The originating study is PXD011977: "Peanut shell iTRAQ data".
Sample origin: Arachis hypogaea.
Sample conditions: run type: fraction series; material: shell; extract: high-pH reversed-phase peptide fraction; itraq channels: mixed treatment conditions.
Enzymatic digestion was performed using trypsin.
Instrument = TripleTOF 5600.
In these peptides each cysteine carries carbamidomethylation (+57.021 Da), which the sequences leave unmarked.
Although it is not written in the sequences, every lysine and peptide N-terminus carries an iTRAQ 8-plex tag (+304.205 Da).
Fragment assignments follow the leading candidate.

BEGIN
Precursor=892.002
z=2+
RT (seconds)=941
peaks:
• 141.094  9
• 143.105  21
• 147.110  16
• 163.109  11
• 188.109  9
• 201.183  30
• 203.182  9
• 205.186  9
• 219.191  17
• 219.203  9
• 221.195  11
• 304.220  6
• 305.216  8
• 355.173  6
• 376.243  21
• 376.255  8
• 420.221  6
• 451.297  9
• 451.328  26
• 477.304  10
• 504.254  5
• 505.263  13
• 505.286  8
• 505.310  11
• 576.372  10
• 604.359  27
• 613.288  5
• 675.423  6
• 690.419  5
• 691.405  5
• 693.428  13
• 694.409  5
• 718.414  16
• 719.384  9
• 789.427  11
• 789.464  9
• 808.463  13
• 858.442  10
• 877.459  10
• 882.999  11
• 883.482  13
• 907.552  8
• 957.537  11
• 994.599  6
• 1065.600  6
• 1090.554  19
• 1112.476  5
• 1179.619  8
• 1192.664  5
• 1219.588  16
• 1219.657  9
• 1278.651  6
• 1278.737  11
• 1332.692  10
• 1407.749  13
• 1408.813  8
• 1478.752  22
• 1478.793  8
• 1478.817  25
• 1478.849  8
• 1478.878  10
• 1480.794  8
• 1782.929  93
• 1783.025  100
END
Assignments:
  693.428 y3
  808.463 y4
  907.552 y5
  1065.600 y7
  1179.619 y8
  1278.737 y9
  1407.749 y10
  376.255 b1
  505.286 b2
  604.359 b3
  718.414 b4
  789.427 b5
  1090.554 b8
  1219.588 b9
  1332.692 b10
  675.423 y3-H2O
  858.442 b6-H2O
  957.537 b7-H2O
  477.304 a2
  576.372 a3
  882.999 prec-H2O 2+
  883.482 prec-NH3 2+
ID: AEVNASVDELK (near certain, 99%)
Modified residues: only the fixed ones
Share of listed intensity explained: 29%
Bond coverage: 10 of 10
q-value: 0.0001
Observed mass: 1781.989 Da
Residues whose order the peaks leave open: none